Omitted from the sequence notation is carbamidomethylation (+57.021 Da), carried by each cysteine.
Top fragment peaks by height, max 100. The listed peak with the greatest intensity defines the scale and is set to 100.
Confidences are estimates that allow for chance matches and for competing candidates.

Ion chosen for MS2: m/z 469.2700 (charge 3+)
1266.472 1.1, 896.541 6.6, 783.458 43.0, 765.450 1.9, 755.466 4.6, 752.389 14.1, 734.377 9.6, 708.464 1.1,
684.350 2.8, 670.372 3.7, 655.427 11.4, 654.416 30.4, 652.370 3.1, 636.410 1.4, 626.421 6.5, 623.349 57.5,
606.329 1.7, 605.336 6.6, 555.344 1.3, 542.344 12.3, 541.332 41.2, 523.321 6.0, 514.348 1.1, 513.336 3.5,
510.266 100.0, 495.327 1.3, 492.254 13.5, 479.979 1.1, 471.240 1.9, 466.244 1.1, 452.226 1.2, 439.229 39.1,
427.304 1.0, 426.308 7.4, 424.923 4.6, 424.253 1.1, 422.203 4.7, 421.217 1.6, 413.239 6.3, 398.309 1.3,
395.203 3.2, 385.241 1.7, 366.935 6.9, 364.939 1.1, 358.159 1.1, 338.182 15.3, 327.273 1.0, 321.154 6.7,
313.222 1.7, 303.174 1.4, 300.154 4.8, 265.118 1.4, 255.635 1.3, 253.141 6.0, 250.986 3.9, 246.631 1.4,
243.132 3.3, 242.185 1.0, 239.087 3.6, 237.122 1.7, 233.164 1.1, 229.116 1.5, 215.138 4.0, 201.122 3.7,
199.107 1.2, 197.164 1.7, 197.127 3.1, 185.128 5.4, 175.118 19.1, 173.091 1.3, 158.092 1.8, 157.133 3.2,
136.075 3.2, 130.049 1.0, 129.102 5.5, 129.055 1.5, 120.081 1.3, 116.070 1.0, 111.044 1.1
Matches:
1. KLALDLEIATYR [0.45]
2. KLALDIEIATYR [0.45]
The I/L forms fit the peaks equally well.
Precursor neutral mass: 1404.788 Da
Assigned peaks (best match):
136.075 → immonium Y
157.133 → internal-LA-CO
158.092 → y1-NH3+
173.091 → internal-AT
175.118 → y1+
185.128 → internal-LA
201.122 → internal-LD-CO
215.138 → internal-LE-CO
229.116 → internal-LD
237.122 → internal-TY-CO
242.185 → b2+
243.132 → internal-LE
246.631 → y4-H2O++
255.635 → y4++
265.118 → internal-TY
300.154 → internal-ALD
303.174 → y5-H2O++
313.222 → b3+
321.154 → y2-NH3+
338.182 → y2+
358.159 → internal-DLE
398.309 → a4+
413.239 → internal-LALD
421.217 → y3-H2O+
422.203 → y3-NH3+
426.308 → b4+
439.229 → y3+
471.240 → internal-LDLE
492.254 → y4-H2O+
510.266 → y4+
513.336 → a5+
523.321 → b5-H2O+
541.332 → b5+
605.336 → y5-H2O+
623.349 → y5+
626.421 → a6+
636.410 → b6-H2O+
654.416 → b6+
734.377 → y6-H2O+
752.389 → y6+
755.466 → a7+
765.450 → b7-H2O+
783.458 → b7+
896.541 → b8+

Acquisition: The analysed material came from Homo sapiens. Fragmentation = HCD.